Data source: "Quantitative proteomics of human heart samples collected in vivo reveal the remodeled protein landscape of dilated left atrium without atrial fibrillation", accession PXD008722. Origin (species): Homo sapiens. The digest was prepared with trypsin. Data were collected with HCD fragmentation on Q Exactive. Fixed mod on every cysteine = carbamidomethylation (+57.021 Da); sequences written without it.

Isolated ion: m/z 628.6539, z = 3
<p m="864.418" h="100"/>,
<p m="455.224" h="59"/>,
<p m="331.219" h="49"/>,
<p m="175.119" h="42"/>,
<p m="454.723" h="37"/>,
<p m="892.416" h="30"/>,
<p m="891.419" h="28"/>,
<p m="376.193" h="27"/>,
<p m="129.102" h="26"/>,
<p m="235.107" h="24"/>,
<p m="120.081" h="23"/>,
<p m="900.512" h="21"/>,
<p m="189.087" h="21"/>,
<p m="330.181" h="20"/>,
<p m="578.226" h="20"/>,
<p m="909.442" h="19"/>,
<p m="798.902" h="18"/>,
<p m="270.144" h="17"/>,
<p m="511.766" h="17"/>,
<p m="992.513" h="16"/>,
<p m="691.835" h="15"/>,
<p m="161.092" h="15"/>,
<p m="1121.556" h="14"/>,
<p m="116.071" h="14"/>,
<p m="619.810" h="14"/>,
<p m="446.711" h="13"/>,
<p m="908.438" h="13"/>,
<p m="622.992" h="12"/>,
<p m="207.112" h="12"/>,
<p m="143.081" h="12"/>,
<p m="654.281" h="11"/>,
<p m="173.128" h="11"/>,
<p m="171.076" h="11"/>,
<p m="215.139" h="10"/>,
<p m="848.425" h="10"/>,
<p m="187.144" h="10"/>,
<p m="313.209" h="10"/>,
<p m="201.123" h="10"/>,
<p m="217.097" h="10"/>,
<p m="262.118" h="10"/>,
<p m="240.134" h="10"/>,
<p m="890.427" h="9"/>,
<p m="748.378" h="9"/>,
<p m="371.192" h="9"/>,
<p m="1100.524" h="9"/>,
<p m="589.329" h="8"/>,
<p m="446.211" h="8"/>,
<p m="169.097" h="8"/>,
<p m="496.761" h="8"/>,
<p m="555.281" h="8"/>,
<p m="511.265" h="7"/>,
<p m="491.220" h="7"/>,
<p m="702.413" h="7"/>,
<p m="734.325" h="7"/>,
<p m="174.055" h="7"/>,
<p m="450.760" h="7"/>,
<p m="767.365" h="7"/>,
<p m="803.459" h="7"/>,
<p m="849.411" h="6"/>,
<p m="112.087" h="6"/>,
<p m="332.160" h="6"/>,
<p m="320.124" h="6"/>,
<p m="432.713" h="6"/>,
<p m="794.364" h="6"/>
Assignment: STVTLAW(+3.99)EKPLYDGGSR, highly likely, 90%
Mods: oxidation to kynurenine on W7; Formula: C83H130N22O28; Theoretical neutral mass: 1882.9425 Da; Matched intensity: 35%; Precursor neutral mass: 1882.940 Da; Stretches of unproven order: S1-T2, A6-W7, G14-S16
Fragment annotation: 112.087 imm(R-NH3), 161.092 a_2+, 171.076 b_2-H2O+, 175.119 y_1+, 189.087 b_2+, 270.144 b_3-H2O+, 371.192 b_4-H2O+, 376.193 y_4+, 432.713 y_8++, 491.220 y_5+, 496.761 y_9++, 654.281 y_6+, 691.835 y_12++, 748.378 y_13++, 767.365 y_7+, 798.902 y_14++, 864.418 y_8+, 992.513 y_9+, 1121.556 y_10+